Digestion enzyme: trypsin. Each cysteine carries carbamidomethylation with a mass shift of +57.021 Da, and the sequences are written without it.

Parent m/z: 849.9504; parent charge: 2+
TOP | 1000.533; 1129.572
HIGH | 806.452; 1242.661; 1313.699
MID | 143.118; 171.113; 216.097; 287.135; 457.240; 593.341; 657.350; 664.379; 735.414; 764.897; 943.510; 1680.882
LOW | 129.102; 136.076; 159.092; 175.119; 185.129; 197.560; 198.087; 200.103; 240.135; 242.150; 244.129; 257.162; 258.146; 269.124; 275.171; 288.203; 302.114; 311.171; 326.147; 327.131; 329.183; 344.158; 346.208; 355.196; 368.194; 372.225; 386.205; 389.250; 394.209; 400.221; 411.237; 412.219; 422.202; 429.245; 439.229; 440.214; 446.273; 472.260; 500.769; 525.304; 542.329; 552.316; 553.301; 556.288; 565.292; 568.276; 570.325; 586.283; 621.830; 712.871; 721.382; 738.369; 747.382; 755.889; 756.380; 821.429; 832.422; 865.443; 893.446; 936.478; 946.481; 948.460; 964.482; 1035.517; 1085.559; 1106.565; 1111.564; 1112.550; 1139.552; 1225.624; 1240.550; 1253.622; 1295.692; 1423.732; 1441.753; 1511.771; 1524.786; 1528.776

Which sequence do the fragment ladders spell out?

Since the precursor at m/z 849.9504 has charge 2+, its neutral mass is 1697.886 Da.

y ladder (C-terminus first), start = water + proton (19.018):
y1 175.119: +156.101 = R
y2 288.203: +113.084 = L/I
y3 389.250: +101.047 = T
y4 446.273: +57.023 = G
y5 593.341: +147.068 = F
y6 664.379: +71.038 = A
y7 735.414: +71.035 = A
y8 806.452: +71.038 = A
y9 943.510: +137.058 = H
y10 1000.533: +57.023 = G
y11 1129.572: +129.039 = E
y12 1242.661: +113.089 = L/I
y13 1313.699: +71.038 = A
y14 1441.753: +128.054 = Q
y15 1528.776: +87.023 = S
Spacing between the final y ion and MH+: 170.12 = a gap consistent with A + V, or G + L/I

The b series goes from the N-terminus, and its starting value is a proton (1.007):
b2 171.113: +170.106 = a gap consistent with A + V, or G + L/I
b3 258.146: +87.033 = S
b4 386.205: +128.059 = Q
b5 457.240: +71.035 = A
b6 570.325: +113.085 = L/I
b8 756.380: +186.055 = a gap consistent with A + D, or E + G
b9 893.446: +137.066 = H
b10 964.482: +71.036 = A
b11 1035.517: +71.035 = A
b12 1106.565: +71.048 = A
b13 1253.622: +147.057 = F
b? 1524.786: +271.164 = a gap of unknown composition
From the last b ion up to MH+ less water: 156.10 = R

These steps get as far as {170.106}SQALEGHAAAFGTLR, leaving the gaps open. Mass does not tell L from I, so L stands for either.

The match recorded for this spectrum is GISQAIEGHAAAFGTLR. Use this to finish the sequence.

GI weighs 170.106, for the gap of 170.106.
Whole peptide: calculated 1697.885 Da, measured 1697.886.

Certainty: very strong
Marked peaks: y1+ +R (175.12); y2+ +L (288.20); y3+ +T (389.25); y4+ +G (446.27); y5+ +F (593.34); y6+ +A (664.38); y7+ +A (735.41); y8+ +A (806.45); y9+ +H (943.51); y9++ (472.26); y10+ +G (1000.53); y10++ (500.77); y11+ +E (1129.57); y11++ (565.29); y12+ +I (1242.66); y12++ (621.83); y13+ +A (1313.70); y13++ (657.35); y14+ +Q (1441.75); y14++ (721.38); y15+ +S (1528.78); y15++ (764.90); y16++ +I (821.43); b2+ +GI (171.11); b3+ +S (258.15); b4+ +Q (386.21); b5+ +A (457.24); b6+ +I (570.33); b8+ +EG (756.38); b9+ +H (893.45); b10+ +A (964.48); b11+ +A (1035.52); b12+ +A (1106.57); b13+ +F (1253.62); b16+ +GTL (1524.79); y3-NH3+ (372.23); y4-NH3+ (429.25); y11-H2O+ (1111.56); y11-NH3+ (1112.55); y11-H2O++ (556.29); y12-NH3+ (1225.62); y13-H2O+ (1295.69); y14-H2O+ (1423.73); y14-NH3++ (712.87); y15-NH3+ (1511.77); y15-H2O++ (755.89); b3-H2O+ (240.14); b4-H2O+ (368.19); b5-H2O+ (439.23); b5-NH3+ (440.21); b6-H2O+ (552.32); b6-NH3+ (553.30); b8-H2O+ (738.37); b10-H2O+ (946.48); a2+ (143.12); a6+ (542.33); internal AI (185.13); internal SQ-H2O (198.09); internal QA (200.10); internal SQ (216.10); internal SQA-H2O (269.12); internal SQA (287.14); internal ISQ-H2O (311.17); internal ISQ (329.18); internal ISQA (400.22)